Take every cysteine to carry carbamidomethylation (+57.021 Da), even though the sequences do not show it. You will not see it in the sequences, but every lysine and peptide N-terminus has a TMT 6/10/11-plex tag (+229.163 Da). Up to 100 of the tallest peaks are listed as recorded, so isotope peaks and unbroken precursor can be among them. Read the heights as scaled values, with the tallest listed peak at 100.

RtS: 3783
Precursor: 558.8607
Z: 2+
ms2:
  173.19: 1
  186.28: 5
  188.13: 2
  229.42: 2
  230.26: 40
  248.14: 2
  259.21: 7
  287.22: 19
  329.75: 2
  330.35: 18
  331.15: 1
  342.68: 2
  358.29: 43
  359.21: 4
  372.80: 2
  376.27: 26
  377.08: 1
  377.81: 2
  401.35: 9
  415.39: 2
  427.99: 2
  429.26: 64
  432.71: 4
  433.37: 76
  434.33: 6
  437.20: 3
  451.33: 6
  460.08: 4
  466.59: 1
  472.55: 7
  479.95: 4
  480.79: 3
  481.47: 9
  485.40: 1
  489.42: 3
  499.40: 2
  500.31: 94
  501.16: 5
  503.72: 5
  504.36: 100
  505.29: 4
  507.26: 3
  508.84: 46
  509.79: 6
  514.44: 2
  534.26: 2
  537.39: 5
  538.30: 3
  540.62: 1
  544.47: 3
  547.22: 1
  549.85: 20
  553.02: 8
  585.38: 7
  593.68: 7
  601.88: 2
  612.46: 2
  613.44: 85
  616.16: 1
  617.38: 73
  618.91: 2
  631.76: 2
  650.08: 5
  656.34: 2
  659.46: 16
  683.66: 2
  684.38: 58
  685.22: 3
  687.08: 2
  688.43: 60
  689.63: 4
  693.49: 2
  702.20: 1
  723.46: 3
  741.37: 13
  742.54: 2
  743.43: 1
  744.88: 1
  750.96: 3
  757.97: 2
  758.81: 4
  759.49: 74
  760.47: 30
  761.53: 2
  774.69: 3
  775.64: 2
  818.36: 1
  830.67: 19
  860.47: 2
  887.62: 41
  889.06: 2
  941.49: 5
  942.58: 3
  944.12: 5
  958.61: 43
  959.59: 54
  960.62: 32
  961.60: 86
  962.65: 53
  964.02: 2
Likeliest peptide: GAAALAGK
Posterior probability: 99%
PTMs: only the fixed ones
Monoisotopic mass: 1115.7068 Da
Precursor error: +0.0 ppm
Backbone bonds with an ion: 7 of 7
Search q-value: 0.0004
Protein match: Clathrin heavy chain (PAPYR_10260, A0ABQ8U846)
Neutral mass: 1115.707 Da
Fragment annotation: 259.21 = a1 | 287.22 = b1 | 330.35 = a2 | 358.29 = b2 or y1-H2O | 376.27 = y1 | 377.08 = y1 M+1 | 401.35 = a3 | 415.39 = y2-H2O | 429.26 = b3 | 433.37 = y2 | 434.33 = y2 M+1 | 500.31 = b4 | 501.16 = b4 M+1 | 504.36 = y3 | 505.29 = y3 M+1 | 549.85 = prec-H2O++ | 585.38 = a5 | 613.44 = b5 | 617.38 = y4 | 684.38 = b6 | 685.22 = b6 M+1 | 688.43 = y5 | 723.46 = b7-H2O | 741.37 = b7 | 759.49 = y6 | 760.47 = y6 M+1 | 830.67 = y7

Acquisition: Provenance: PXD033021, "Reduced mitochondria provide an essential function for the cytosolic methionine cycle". The sample was taken from Paratrimastix pyriformis. The sample: material: cells; tmt channels: differential centrifugation subcellular fractions (LOPIT). Protease: trypsin. Measured on Orbitrap Fusion (CID). Fragment tolerance: 0.5 m/z.